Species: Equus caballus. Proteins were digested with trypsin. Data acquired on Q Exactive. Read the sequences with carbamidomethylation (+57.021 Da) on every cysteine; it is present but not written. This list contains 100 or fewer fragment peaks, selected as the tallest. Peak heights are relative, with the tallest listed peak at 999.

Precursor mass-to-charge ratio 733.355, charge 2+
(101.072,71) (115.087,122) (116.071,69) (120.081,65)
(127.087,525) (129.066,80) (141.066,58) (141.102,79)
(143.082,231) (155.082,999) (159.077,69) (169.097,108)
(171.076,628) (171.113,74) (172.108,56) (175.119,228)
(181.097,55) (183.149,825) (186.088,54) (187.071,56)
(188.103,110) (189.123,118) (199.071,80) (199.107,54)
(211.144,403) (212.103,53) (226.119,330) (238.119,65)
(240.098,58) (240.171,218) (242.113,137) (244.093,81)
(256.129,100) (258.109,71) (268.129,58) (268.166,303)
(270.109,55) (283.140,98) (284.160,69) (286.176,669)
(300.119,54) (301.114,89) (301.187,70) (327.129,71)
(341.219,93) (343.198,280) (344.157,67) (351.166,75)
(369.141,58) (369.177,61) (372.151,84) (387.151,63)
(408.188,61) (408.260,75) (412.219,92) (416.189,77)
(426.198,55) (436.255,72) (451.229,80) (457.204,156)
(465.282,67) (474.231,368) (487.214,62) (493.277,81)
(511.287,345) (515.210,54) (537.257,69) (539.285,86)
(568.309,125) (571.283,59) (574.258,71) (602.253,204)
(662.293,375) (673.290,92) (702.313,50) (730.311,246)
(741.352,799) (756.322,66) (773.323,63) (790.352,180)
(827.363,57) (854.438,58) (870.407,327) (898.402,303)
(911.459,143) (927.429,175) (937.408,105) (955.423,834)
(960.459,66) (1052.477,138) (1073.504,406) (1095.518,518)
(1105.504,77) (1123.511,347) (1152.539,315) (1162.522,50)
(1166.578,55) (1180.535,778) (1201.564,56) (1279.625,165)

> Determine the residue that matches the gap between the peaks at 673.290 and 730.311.
They sit 57.021 apart, and that matches glycine (G) (residue mass 57.021).

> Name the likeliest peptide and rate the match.
SGDRGEAGPAGPAGPIG, probability 99%

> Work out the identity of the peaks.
{"b(11)": 955.42, "b(14)": 1180.54, "y(3)": 286.18, "a(13)": 1095.52, "b(13)": 1123.51, "y(6)": 511.29, "internal-AGP": 226.12, "a(10)": 870.41, "a(14)": 1152.54, "b(10)": 898.40, "y(3)-H2O": 268.17, "y(4)": 343.20, "b(8)": 730.31, "b(6)": 602.25, "a(11)": 927.43, "b(12)": 1052.48, "y(7)": 568.31, "y(2)": 189.12, "b(11)-H2O": 937.41, "internal-GPAG": 283.14, "b(7)": 673.29, "internal-PAGPAG": 451.23, "b(13)-H2O": 1105.50, "b(4)": 416.19, "y(2)-H2O": 171.11, "internal-PAGPI": 436.26, "a(6)": 574.26, "internal-GEA": 258.11, "internal-GEA-H2O": 240.10, "b(9)": 827.36, "a(8)": 702.31, "b(14)-H2O": 1162.52}

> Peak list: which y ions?
y2, y3, y4, y6 and y7.